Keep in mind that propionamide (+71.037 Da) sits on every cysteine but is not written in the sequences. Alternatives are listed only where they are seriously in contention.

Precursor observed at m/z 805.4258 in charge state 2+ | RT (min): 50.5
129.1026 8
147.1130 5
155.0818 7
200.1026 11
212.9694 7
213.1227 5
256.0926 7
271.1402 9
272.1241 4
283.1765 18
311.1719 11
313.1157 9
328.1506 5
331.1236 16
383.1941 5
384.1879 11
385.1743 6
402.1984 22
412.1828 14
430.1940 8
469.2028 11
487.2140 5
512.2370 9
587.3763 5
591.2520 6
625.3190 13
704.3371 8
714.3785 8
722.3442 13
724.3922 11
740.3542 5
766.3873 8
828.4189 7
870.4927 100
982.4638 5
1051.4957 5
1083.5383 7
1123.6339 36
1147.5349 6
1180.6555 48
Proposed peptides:
#1 GTDGVGPGVPGEVEIVK (0.90)
PTMs: none; Matched intensity: 72%; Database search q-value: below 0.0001; Protein match: Mitogen-activated protein kinase (MAPK3, A0AAA9SNF6); Location: 17-33
Identified fragments:
129.1026,y1-H2O
147.1130,y1
155.0818,int. GP
256.0926,b3-H2O
272.1241,int. DGV
311.1719,int. GVGP
313.1157,b4-H2O
331.1236,b4
383.1941,int. VPGE
402.1984,a5
412.1828,b5-H2O
430.1940,b5
469.2028,b6-H2O
487.2140,b6
512.2370,int. PGEVE
587.3763,y5
625.3190,int. PGEVEI
722.3442,b9-H2O
740.3542,b9
870.4927,y8
1123.6339,y11
1180.6555,y12
Apparently also in the isolation window: AGAAASESLFISNHAY, charge 2, m/z 804.88; its peaks: b3 200.1026, b4 271.1402, y5 591.2520, y6 704.3371

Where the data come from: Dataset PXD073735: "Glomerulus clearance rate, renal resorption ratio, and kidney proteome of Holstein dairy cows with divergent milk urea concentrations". This one is from Bos taurus. Conditions of this sample: strain: German Holstein; material: kidney cortex and medulla; medium: total mixed ration, 15% crude protein. Proteins were cut into peptides with trypsin. Data acquired on Q Exactive HF.